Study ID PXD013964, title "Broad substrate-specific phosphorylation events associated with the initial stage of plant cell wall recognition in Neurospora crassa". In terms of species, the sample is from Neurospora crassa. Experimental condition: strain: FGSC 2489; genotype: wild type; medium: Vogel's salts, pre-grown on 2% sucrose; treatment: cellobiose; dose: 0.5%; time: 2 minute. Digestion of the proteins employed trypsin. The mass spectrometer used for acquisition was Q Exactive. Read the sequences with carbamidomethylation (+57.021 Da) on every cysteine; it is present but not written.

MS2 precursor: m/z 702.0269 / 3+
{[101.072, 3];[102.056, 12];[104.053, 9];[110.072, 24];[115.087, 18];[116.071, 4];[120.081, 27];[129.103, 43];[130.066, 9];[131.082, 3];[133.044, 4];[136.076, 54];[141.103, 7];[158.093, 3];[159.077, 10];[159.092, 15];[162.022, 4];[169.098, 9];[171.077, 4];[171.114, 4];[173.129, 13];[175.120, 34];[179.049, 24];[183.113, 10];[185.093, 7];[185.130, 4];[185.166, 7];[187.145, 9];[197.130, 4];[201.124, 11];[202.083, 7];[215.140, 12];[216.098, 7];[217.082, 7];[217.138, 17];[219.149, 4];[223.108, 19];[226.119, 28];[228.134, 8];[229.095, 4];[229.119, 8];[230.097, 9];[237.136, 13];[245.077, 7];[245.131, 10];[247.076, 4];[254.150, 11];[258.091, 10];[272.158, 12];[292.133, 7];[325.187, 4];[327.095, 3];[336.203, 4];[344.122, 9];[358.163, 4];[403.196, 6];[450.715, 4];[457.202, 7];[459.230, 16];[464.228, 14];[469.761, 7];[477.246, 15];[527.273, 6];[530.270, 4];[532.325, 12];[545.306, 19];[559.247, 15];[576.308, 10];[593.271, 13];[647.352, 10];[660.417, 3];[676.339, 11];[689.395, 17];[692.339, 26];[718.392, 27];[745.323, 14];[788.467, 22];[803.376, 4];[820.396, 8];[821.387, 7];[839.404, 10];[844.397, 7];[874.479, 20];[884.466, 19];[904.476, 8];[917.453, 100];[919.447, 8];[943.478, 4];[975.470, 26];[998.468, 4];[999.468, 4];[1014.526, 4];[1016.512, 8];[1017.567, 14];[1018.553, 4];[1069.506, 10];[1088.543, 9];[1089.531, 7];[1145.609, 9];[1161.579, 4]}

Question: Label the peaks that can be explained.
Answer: 917.453 y8 | 136.076 Y immonium | 175.120 y1 | 718.392 b7 | 692.339 y6 | 975.470 b9 | 459.230 y8++ | 464.228 y4 | 593.271 y5 | 102.056 E immonium | 647.352 b6 | 104.053 M immonium | 1088.543 b10 | 1016.512 y9 | 820.396 y7 | 141.103 b3-H2O++ | 803.376 y7-NH3 | 450.715 y8-NH3++ | 325.187 internal VPQ | 133.044 C(cam) immonium | 158.093 y1-NH3 | 101.072 Q immonium

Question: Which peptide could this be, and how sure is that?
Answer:
#1 KLGANYAPCIVPQVEAMSR | very high

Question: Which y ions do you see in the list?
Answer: y1, y4, y5, y6, y7, y8 and y9.

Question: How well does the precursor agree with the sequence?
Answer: Referenced to the computed m/z of 702.0274, the error is -0.8 ppm.

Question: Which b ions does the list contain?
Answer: b6, b7, b9 and b10.